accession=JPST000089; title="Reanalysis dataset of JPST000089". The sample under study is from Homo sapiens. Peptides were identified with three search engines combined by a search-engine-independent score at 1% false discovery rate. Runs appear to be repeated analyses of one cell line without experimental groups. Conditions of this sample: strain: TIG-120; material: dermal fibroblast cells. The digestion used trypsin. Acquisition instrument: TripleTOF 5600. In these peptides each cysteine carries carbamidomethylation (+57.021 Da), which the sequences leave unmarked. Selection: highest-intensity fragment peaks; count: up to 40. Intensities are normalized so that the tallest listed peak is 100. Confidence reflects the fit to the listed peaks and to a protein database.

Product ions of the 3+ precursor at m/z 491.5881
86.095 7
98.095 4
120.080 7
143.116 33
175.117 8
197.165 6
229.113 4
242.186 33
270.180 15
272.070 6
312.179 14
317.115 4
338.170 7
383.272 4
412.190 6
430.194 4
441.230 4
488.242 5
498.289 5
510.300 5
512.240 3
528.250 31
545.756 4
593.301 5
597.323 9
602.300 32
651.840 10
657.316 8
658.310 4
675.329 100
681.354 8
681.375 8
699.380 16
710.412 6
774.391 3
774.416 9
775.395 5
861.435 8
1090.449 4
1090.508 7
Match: [-17.0265]-QSALEYFVYTIR 70% or TRTSFTAEQLYR 10% or [-17.0265]-QSALEYVFYTIR 5% or another sequence or form 15%
Measured neutral mass: 1471.742 Da
Assigned peaks (top candidate): 86.10 (imm. L/I), 120.08 (imm. F), 175.12 (y1), 512.24 (b5), 593.30 (y9-H2O^2+), 602.30 (y9^2+), 681.35 (y11^2+)